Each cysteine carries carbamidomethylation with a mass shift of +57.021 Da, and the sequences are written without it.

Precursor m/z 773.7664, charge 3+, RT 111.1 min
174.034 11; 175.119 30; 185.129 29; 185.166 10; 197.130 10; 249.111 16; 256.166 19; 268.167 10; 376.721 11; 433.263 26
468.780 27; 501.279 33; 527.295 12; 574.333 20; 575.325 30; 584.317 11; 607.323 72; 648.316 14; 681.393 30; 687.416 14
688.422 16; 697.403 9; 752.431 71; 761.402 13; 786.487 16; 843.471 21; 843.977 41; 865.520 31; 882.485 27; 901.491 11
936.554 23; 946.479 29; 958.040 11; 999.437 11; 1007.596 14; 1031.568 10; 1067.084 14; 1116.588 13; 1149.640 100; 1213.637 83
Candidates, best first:
1. SPLAVAAAALAAVPGIGQLM[Oxidation]PASAR: near certain, 98%
Chemical formula: C102H175N29O30S
Calculated monoisotopic mass: 2318.2780 Da
Matched intensity: 65%
Bonds covered: 12 of 24
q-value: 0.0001
Protein: Uncharacterized protein (CHLRE_06g292100v5, A0A2K3DQC4)
Observed mass: 2318.277 Da
Stretches of unproven order: S1-A8, G15-I16, G17-Q18, P21-A24
Labelled peaks:
174.034 11 <none>; 175.119 30 <y(1)>; 185.129 29 <none>; 185.166 10 <none>; 197.130 10 <internal VP>; 249.111 16 <none>; 256.166 19 <none>; 268.167 10 <internal AVP>; 376.721 11 <none>; 433.263 26 <none>
468.780 27 <none>; 501.279 33 <y(5)>; 527.295 12 <none>; 574.333 20 <none>; 575.325 30 <y(12)-CH4SO++>; 584.317 11 <y(6)-CH4SO>; 607.323 72 <y(12)++>; 648.316 14 <y(6)>; 681.393 30 <b(8)>; 687.416 14 <none>
688.422 16 <none>; 697.403 9 <y(7)-CH4SO>; 752.431 71 <b(9)>; 761.402 13 <y(7)>; 786.487 16 <none>; 843.471 21 <none>; 843.977 41 <none>; 865.520 31 <b(10)>; 882.485 27 <y(19)-NH3++>; 901.491 11 <none>
936.554 23 <b(11)>; 946.479 29 <y(9)>; 958.040 11 <none>; 999.437 11 <none>; 1007.596 14 <b(12)>; 1031.568 10 <none>; 1067.084 14 <none>; 1116.588 13 <y(11)>; 1149.640 100 <y(12)-CH4SO>; 1213.637 83 <y(12)>
Likely also present: ALAFIDPDRLSMTVVLTALNR/3 at m/z 772.76, with 185.129 is b(2), 256.166 is b(3), 574.333 is y(5), 687.416 is y(6), 786.487 is y(7)

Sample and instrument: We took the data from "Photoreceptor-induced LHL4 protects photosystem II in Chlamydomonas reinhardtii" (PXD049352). Sample species: Chlamydomonas reinhardtii. Proteins were cut into peptides with trypsin. The instrument was Orbitrap Exploris 480.